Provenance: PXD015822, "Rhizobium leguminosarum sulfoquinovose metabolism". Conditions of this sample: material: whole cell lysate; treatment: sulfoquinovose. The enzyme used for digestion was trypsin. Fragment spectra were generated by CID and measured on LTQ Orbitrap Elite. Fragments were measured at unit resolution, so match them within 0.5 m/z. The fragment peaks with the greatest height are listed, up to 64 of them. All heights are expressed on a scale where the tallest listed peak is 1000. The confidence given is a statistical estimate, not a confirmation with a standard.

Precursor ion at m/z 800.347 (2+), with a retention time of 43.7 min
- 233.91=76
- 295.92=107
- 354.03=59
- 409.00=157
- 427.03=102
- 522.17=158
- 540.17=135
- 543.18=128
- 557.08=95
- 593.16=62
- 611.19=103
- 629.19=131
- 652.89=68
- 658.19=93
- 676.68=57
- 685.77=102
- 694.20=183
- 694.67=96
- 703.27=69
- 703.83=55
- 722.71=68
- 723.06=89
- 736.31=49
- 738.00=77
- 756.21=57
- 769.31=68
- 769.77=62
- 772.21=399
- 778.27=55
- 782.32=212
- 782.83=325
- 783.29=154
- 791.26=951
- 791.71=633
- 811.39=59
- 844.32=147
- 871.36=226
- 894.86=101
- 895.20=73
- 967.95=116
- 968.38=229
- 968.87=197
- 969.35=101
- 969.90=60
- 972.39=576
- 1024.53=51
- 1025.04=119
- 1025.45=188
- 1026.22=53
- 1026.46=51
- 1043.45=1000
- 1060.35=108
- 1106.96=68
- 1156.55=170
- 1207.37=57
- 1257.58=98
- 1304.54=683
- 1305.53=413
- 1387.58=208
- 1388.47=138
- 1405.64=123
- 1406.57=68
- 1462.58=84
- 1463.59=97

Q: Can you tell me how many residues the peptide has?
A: 13 amino acid residues.

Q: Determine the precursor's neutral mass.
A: 1598.679 Da, the result of (m/z minus 1.00728) times 2.

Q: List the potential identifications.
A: HGTPFSETWSC[Carbamidomethyl]YK
Conf.: 0.99

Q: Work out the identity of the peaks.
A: [(522.17, "b5-H2O or b9^2+"), (540.17, "b5 or y4-NH3"), (557.08, "y4"), (652.89, "y10^2+"), (703.27, "y11^2+"), (756.21, "b7"), (791.26, "p-H2O^2+"), (844.32, "y6"), (1025.45, "b9-H2O"), (1043.45, "b9"), (1060.35, "y8"), (1207.37, "y9"), (1304.54, "y10"), (1305.53, "y10 isotope"), (1387.58, "y11-H2O"), (1388.47, "y11-H2O isotope"), (1405.64, "y11"), (1406.57, "y11 isotope"), (1462.58, "y12")]

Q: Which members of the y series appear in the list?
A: y4, y6, y8, y9, y10, y11 and y12.